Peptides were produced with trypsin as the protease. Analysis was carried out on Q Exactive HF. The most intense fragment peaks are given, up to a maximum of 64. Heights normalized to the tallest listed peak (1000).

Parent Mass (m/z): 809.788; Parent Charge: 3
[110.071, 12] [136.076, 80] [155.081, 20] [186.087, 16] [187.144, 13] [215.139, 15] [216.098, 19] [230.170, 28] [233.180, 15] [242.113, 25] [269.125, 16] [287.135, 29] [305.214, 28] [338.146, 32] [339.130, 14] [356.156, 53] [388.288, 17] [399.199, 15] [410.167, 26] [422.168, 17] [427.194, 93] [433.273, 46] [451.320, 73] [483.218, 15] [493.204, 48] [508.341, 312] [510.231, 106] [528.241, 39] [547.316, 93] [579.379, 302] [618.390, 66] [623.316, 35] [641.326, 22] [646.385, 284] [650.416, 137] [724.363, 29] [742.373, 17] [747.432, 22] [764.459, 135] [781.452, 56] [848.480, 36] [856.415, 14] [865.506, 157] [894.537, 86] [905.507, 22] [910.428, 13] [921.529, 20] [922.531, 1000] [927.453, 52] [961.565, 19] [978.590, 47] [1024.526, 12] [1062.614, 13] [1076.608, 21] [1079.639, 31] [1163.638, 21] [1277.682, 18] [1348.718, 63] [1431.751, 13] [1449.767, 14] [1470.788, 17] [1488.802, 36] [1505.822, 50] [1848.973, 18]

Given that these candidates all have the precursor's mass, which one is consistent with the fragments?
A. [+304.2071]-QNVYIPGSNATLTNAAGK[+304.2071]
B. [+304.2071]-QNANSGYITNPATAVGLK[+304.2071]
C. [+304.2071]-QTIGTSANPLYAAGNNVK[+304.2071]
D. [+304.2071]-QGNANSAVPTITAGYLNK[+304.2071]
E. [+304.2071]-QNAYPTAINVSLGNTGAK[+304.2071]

The peptide is [+304.2071]-QNVYIPGSNATLTNAAGK[+304.2071] (A).

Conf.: firm
Annotation:
922.531,b5
508.341,y2
579.379,y3
646.385,b3
865.506,y6
650.416,y4
764.459,y5
547.316,b2
427.194,PGSNA internal
894.537,a5
136.076,imm. Y
451.320,y1
618.390,a3
1348.718,b10
356.156,PGSN internal
1505.822,y13
978.590,y7
433.273,b1
528.241,PGSNAT internal
1488.802,y13-17
848.480,y6-17
1079.639,y8
287.135,NAT internal
305.214,tag ion
242.113,PGS internal
747.432,y5-17
905.507,b5-17
1076.608,b7
1163.638,b8
155.081,PG internal
216.098,TN internal
961.565,y7-17
1848.973,b15
1277.682,b9
269.125,NAT-18 internal
186.087,NA internal
215.139,TL internal
1449.767,b11
187.144,TL-28 internal
1062.614,y8-17
1431.751,b11-18